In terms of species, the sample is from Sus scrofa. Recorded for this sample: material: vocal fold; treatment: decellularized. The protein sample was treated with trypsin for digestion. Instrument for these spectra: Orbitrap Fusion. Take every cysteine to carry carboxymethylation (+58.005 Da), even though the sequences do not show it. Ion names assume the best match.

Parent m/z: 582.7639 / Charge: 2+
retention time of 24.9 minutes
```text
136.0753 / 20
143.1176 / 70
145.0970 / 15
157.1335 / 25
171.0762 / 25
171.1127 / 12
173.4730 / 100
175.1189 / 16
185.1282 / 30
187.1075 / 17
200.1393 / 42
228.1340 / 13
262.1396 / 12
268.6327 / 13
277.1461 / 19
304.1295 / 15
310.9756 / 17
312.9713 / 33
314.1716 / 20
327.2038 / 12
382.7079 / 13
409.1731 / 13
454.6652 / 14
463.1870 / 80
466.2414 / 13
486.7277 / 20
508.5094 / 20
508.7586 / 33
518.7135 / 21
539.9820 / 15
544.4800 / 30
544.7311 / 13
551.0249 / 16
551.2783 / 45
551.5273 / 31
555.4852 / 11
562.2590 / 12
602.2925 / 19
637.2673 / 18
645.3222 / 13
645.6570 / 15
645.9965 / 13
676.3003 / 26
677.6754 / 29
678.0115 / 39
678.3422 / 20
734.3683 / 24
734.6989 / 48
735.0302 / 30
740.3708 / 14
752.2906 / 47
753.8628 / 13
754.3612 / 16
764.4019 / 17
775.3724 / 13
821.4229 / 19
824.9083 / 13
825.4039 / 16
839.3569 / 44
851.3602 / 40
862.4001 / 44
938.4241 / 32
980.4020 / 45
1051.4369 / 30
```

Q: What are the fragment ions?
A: y1 +R at 175.1189 | y5 at 637.2673 | y6 +D at 752.2906 | y7 +V at 851.3602 | y8 +E at 980.4020 | y9 +A at 1051.4369 | b2 +IA at 185.1282 | b3 +E at 314.1716 | a2 at 157.1335

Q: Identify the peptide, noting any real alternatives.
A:
1. IAEVDCTAER | near certain

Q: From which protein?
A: Thioredoxin domain-containing protein 5 (A0A8D1RMH6), residues 394 to 403; the same sequence is also encoded elsewhere (other genes: 13).

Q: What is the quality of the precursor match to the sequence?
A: The m/z calculates to 582.7637, so the error is +0.3 ppm.

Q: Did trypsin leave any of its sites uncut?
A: None were missed.